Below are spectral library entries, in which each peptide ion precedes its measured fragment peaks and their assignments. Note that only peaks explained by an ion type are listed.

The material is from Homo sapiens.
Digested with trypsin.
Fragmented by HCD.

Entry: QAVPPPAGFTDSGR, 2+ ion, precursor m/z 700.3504
167.1185 13 (internal PP-CO)
169.0978 15 (internal PA)
172.1085 50 (a2)
182.0928 69 (b2-H2O)
183.0767 19 (b2-NH3)
195.1134 31 (internal PP)
200.1037 208 (b2)
281.1612 89 (b3-H2O)
282.1434 91 (b3-NH3)
299.1721 333 (b3)
319.1732 76 (y3)
454.2175 91 (y9^2)
502.7446 440 (y10^2)
551.2717 1000 (y11^2)
691.3464 43 (p-H2O^2)
739.3366 50 (y7)
810.3699 15 (y8)
907.4307 198 (y9)
1004.4785 170 (y10)
1101.5359 772 (y11)
1200.6068 34 (y12)
Conf.: high, 99%

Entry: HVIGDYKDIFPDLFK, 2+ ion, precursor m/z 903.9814
110.0726 371 (imm H)
120.0820 109 (imm F)
129.1035 85 (y1-H2O)
147.1137 89 (y1)
209.1410 704 (a2)
213.0884 85 (internal PD)
237.1364 1000 (b2)
294.1826 142 (y2)
332.2100 305 (b3-H2O)
350.2195 151 (b3)
407.2665 141 (y3)
473.2402 103 (internal DIFP)
522.2767 93 (b5)
619.3489 524 (y5)
766.4215 93 (y6)
785.9110 317 (y13^2)
994.5470 116 (y8)
1188.6147 173 (b10)
1285.6938 143 (y10)
1457.7563 290 (y12)
1570.8405 181 (y13)
Conf.: high, 99%

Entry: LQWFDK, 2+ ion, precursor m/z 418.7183
120.0808 62 (imm F)
129.1022 106 (y1-H2O)
130.0862 86 (y1-NH3)
147.1130 140 (y1)
159.0917 57 (imm W)
214.1547 13 (a2)
225.1235 248 (b2-NH3)
242.1501 423 (b2)
244.1293 22 (y2-H2O)
245.1123 17 (y2-NH3)
262.1399 386 (y2)
306.1601 56 (internal WF-CO)
334.1549 27 (internal WF)
409.2088 192 (y3)
449.1845 20 (internal WFD)
578.2598 26 (y4-NH3)
595.2883 1000 (y4)
705.3389 61 (y5-H2O)
706.3215 315 (y5-NH3)
723.3439 140 (y5)
Conf.: high, 99%

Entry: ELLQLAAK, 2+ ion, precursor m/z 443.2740
129.1024 213 (y1-H2O)
130.0864 156 (y1-NH3)
147.1128 356 (y1)
185.1287 69 (internal LA)
200.1395 84 (y2-H2O)
214.1550 57 (internal LQ-CO)
215.1390 758 (a2)
218.1499 462 (y2)
225.1233 209 (b2-H2O)
242.1497 492 (internal LQ)
243.1332 148 (b2)
289.1869 626 (y3)
313.1869 121 (internal QLA)
313.6964 76 (y6-NH3^2)
322.2101 101 (y6^2)
338.2073 221 (b3-H2O)
355.2339 213 (internal LLQ)
384.2238 99 (internal QLAA)
402.2711 992 (y4)
426.2697 87 (internal LQLA)
466.2666 150 (b4-H2O)
513.3033 807 (y5-NH3)
530.3299 734 (y5)
579.3494 81 (b5-H2O)
626.3842 75 (y6-NH3)
643.4138 1000 (y6)
Conf.: high, 99%